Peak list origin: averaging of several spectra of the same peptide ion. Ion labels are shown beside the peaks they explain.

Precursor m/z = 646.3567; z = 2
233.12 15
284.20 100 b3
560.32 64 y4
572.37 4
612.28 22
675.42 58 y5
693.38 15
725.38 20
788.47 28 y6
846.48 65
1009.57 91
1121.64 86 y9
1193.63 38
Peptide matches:
* VALYGIDYL[Label:13C(6)]MK: near certain
Mods: a heavy SILAC label on L9 | Monoisotopic mass: 1290.6989 Da | Intensity explained: 56% | Backbone bonds with an ion: 5 of 10 | From protein: Formate acetyltransferase 1 (pflB, P09373) | Location: 185-195 | Organism: Escherichia coli | Residues the ladder does not order: V1-A2, Y4-G5, Y8-K11

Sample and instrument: Taxonomy: Escherichia coli. Which fragmentation method? HCD. Low-resolution MS/MS; allow 0.5 m/z on fragment masses.